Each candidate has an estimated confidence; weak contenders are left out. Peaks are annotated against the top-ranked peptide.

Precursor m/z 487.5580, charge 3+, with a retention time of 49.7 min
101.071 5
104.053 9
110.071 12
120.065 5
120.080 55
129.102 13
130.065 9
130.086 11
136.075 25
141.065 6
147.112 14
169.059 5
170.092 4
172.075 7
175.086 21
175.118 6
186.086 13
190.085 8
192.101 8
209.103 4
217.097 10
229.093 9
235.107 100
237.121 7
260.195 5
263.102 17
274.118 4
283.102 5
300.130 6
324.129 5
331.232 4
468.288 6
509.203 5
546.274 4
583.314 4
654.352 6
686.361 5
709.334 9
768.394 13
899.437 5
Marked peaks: y(1) +K at 147.112, y(2) +I at 260.195, y(3) +A at 331.232, y(4) +H at 468.288, y(5) +D at 583.314, y(6) +A at 654.352, y(7) +N at 768.394, y(8) +M at 899.437, b(2) +DF at 263.102, y(1)-H2O at 129.102, y(1)-NH3 at 130.086, a(2) at 235.107, AN internal at 186.086, HA internal at 209.103, NN internal at 229.093, ANN internal at 300.130, ADH internal at 324.129, imm. M at 104.053, imm. H at 110.071, imm. F at 120.080
Ranked matches: {"DFANNMNADHAIK": 0.99}
Elemental formula: C61H93N19O21S; Calculated monoisotopic mass: 1459.6514 Da; Mass error: +0.5 ppm; Bonds covered: 9 of 12; Neutral mass: 1459.652 Da

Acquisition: The proteins had been digested by trypsin. Which instrument and fragmentation? Q Exactive and HCD.